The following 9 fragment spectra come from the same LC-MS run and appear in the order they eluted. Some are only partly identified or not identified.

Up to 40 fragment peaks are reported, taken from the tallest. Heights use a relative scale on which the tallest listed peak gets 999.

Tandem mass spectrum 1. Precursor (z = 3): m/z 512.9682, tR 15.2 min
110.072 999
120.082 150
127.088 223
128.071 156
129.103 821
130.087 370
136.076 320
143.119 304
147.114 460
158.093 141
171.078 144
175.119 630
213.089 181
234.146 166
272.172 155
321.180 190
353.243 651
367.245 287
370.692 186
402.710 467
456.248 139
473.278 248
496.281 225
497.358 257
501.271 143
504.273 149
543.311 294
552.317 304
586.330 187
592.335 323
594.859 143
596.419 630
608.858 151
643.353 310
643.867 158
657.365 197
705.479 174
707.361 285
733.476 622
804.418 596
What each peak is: 147.114 (y(1) +K) | 234.146 (y(2) +S) | 321.180 (y(3) +S) | 592.335 (y(6) +TGI) | 707.361 (y(7) +D) | 804.418 (y(8) +P) | 402.710 (y(8)²⁺) | 497.358 (b(4)) | 596.419 (b(5) +V) | 733.476 (b(6) +H) | 367.245 (b(6)²⁺) | 473.278 (b(8)²⁺ +PD) | 552.317 (b(10)²⁺ +TG) | 608.858 (b(11)²⁺ +I) | 129.103 (y(1)-H2O) | 130.087 (y(1)-NH3) | 543.311 (b(10)-H2O²⁺) | 643.867 (b(12)-NH3²⁺) | 705.479 (a(6)) | 213.089 (int. PD) | 110.072 (immonium H)
Putative peptide: VLK[Dimethyl]QVHPDTGISSK (confidence 0.85)
Theoretical neutral mass: 1535.8671 Da | Mass error: +10.2 ppm | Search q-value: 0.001

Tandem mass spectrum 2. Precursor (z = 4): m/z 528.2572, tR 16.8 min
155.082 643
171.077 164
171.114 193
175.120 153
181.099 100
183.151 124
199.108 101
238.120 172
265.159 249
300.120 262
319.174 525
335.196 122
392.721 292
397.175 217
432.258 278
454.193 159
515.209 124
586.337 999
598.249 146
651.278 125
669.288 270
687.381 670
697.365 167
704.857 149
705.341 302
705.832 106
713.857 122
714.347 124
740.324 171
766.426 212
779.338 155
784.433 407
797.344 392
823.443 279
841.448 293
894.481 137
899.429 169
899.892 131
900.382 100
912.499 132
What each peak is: none
Putative peptide: unidentified

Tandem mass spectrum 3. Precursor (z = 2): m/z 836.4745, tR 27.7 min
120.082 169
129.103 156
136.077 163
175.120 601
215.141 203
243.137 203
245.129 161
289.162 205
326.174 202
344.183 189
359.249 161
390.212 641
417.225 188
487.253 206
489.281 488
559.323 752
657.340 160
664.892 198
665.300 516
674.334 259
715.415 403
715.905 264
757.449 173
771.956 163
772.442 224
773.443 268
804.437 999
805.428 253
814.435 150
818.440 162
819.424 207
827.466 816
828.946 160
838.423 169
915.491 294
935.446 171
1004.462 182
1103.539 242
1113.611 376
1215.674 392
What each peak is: 175.120 (y(1) +R) | 559.323 (y(5)) | 674.334 (y(6) +D) | 915.491 (y(8) +LQ) | 1215.674 (y(11) +GSK[Dimethyl]) | 664.892 (y(12)²⁺ +I) | 715.415 (y(13)²⁺ +T) | 771.956 (y(14)²⁺ +L) | 243.137 (b(2) +EL) | 344.183 (b(3) +T) | 757.449 (b(7)) | 1113.611 (b(10) +LQD) | 657.340 (b(12)²⁺ +AE) | 326.174 (b(3)-H2O) | 215.141 (a(2)) | 827.466 (precursor-H2O²⁺)
Putative peptide: ELTIGSK[Dimethyl]LQDAEIAR (confidence 0.85)
Theoretical neutral mass: 1670.9203 Da | Mass error: +8.5 ppm | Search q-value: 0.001

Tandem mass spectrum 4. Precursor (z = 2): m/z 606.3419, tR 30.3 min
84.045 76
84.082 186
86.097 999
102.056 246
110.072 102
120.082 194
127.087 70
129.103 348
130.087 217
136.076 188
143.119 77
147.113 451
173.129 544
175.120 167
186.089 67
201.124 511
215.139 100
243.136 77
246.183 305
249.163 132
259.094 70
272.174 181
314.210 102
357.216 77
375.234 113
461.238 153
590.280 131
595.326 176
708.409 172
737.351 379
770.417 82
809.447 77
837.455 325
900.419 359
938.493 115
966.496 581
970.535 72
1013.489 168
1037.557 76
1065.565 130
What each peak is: 147.113 (y(1) +K) | 246.183 (y(2) +V) | 595.326 (b(5)) | 708.409 (b(6) +I) | 837.455 (b(7) +E) | 966.496 (b(8) +E) | 1065.565 (b(9) +V) | 129.103 (y(1)-H2O) | 130.087 (y(1)-NH3) | 357.216 (y(3)-H2O) | 84.045 (immonium E-H2O) | 84.082 (immonium K-NH3) | 86.097 (immonium L/I) | 102.056 (immonium E)
Putative peptide: [Formyl]-RLPEAIEEVK (confidence 0.40)

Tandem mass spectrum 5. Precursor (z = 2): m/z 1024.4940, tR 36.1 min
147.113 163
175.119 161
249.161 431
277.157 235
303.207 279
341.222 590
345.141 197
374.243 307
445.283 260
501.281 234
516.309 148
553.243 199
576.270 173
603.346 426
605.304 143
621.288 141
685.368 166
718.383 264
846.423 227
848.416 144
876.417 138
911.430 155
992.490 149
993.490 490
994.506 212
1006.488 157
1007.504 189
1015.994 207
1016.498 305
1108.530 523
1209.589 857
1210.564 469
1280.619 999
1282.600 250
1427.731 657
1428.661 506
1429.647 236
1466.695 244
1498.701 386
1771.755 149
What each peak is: 147.113 (y(1) +K) | 303.207 (y(2) +K[Formyl]) | 374.243 (y(3) +A) | 445.283 (y(4) +A) | 516.309 (y(5) +A) | 603.346 (y(6) +S) | 718.383 (y(7) +D) | 846.423 (y(8) +Q) | 993.490 (y(9) +F) | 1108.530 (y(10) +D) | 1209.589 (y(11) +T) | 1280.619 (y(12) +A) | 1498.701 (y(14) +AF) | 277.157 (b(2) +LY) | 621.288 (b(6)) | 249.161 (a(2)) | 345.141 (int. GSEA)
Putative peptide: LYGSEAFATDFQDSAAAK[Formyl]K (confidence 0.90)
Theoretical neutral mass: 2046.9535 Da | Mass error: +9.8 ppm | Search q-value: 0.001

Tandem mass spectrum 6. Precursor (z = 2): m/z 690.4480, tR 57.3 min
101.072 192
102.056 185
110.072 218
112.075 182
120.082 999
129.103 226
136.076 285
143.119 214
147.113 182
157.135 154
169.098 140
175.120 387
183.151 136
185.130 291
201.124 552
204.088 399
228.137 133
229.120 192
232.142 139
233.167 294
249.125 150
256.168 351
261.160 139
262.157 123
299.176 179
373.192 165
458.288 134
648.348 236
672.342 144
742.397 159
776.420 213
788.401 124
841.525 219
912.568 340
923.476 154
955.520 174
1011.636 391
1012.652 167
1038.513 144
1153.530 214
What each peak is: 175.120 (y(1) +R) | 232.142 (y(2) +G) | 841.525 (y(7)) | 912.568 (y(8) +A) | 1011.636 (y(9) +V) | 185.130 (b(2) +LA) | 256.168 (b(3) +A) | 157.135 (a(2)) | 101.072 (immonium Q)
Putative peptide: LAAIVAK[Formyl]QVLLGR (confidence 0.85)
Theoretical neutral mass: 1378.8660 Da | Mass error: +11.2 ppm | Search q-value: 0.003

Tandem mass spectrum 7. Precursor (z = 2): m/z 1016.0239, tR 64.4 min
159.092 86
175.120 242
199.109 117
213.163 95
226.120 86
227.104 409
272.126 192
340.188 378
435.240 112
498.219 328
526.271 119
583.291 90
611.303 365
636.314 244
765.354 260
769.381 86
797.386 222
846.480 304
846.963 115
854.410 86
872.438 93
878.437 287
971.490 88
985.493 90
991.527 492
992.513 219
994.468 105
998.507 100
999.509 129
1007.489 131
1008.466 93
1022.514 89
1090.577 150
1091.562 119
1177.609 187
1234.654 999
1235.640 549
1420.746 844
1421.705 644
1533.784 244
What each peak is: 175.120 (y(1) +R) | 435.240 (y(3) +PY) | 636.314 (y(5) +SN) | 765.354 (y(6) +E) | 878.437 (y(7) +L) | 991.527 (y(8) +L) | 1090.577 (y(9) +V) | 1177.609 (y(10) +S) | 1234.654 (y(11) +G) | 1420.746 (y(12) +W) | 1533.784 (y(13) +L) | 272.126 (b(2) +K[Formyl]D) | 498.219 (b(4) +PE) | 611.303 (b(5) +L) | 797.386 (b(6) +W) | 854.410 (b(7) +G) | 1022.514 (b(9)-H2O) | 1007.489 (precursor-NH3²⁺) | 199.109 (int. PE-CO) | 213.163 (int. VL) | 227.104 (int. PE) | 340.188 (int. PEL) | 526.271 (int. PELW) | 583.291 (int. PELWG) | 159.092 (immonium W)
Putative peptide: K[Formyl]DPELWGSVLLESNPYR (confidence 0.75); or [Formyl]-KDPELWGSVLLESNPYR (confidence 0.15)

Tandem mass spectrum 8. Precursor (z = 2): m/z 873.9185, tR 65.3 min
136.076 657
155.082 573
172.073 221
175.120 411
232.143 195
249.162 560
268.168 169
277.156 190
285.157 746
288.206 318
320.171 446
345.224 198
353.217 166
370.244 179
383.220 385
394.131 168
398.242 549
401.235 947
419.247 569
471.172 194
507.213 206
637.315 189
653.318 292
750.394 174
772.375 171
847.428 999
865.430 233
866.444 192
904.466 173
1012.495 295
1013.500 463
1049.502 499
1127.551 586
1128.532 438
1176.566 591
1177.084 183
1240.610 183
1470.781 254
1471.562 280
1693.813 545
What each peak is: 637.315 (y(5)) | 750.394 (y(6) +I) | 865.430 (y(7) +D) | 1012.495 (y(8) +F) | 1240.610 (y(10) +ID) | 277.156 (b(2) +LY) | 507.213 (b(4) +DD) | 847.428 (y(7)-H2O) | 249.162 (a(2)) | 136.076 (immonium Y)
Putative peptide: LYDDIDFDIEE[Methyl]FAK (confidence 0.15); or LYDDIDFDIE[Methyl]EFAK (confidence 0.15)

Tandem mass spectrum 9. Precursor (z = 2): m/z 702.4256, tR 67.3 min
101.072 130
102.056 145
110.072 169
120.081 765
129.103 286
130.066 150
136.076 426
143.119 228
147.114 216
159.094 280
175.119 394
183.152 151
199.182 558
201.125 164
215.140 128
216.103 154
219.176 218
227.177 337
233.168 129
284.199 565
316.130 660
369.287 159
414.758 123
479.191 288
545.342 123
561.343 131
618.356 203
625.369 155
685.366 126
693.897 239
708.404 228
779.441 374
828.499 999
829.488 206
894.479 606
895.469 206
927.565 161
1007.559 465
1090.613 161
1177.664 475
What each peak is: 175.119 (y(1) +R) | 545.342 (y(4) +LK[Formyl]T) | 708.404 (y(5) +Y) | 779.441 (y(6) +A) | 894.479 (y(7) +D) | 1007.559 (y(8) +L) | 1177.664 (y(10) +GL) | 227.177 (b(2) +IL) | 284.199 (b(3) +G) | 199.182 (a(2)) | 693.897 (precursor-NH3²⁺) | 136.076 (immonium Y)
Putative peptide: ILGLLDAYLK[Formyl]TR (confidence 0.90)
Theoretical neutral mass: 1402.8184 Da | Mass error: +13.0 ppm | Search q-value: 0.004

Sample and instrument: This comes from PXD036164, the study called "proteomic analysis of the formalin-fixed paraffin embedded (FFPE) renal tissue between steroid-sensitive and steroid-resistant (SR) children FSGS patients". Organism: Homo sapiens. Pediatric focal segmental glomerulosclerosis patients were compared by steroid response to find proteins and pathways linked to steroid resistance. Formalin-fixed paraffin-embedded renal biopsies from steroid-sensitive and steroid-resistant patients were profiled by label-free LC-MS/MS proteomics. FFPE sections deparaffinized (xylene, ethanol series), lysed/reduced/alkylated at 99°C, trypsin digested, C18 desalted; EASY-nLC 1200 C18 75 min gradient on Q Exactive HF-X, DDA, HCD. The proteins had been digested by trypsin. MS/MS fragmentation: HCD.